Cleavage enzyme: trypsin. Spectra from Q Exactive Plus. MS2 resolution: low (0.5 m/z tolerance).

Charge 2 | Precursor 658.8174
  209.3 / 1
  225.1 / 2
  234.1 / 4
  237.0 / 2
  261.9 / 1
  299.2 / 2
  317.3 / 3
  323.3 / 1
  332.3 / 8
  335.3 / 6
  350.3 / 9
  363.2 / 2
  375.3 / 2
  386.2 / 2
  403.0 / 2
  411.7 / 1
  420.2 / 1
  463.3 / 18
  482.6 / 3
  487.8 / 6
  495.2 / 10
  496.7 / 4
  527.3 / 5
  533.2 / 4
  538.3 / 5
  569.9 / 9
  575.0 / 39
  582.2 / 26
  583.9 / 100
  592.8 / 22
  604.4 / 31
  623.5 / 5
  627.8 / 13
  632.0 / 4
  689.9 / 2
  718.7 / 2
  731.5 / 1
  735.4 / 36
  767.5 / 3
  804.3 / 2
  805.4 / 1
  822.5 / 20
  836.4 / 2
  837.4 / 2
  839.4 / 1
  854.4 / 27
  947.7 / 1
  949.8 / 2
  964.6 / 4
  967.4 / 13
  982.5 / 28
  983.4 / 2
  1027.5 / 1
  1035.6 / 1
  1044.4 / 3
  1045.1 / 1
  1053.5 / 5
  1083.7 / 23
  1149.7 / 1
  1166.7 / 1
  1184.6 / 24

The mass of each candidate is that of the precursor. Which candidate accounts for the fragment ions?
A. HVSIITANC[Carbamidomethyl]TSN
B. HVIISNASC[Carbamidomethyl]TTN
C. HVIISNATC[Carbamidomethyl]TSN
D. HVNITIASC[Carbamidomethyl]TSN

HVIISNASC[Carbamidomethyl]TTN (B).

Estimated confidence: 99%
Assignments:
234.1 y2
317.3 y3-H2O
332.3 b3-H2O
335.3 y3
350.3 b3
463.3 b4
495.2 y4
582.2 y5
583.9 b11-H2O^2+
592.8 b11^2+
735.4 b7
767.5 y7
822.5 b8
837.4 y8-NH3
854.4 y8
964.6 b9-H2O
967.4 y9
982.5 b9
983.4 b9 isotope
1083.7 b10
1184.6 b11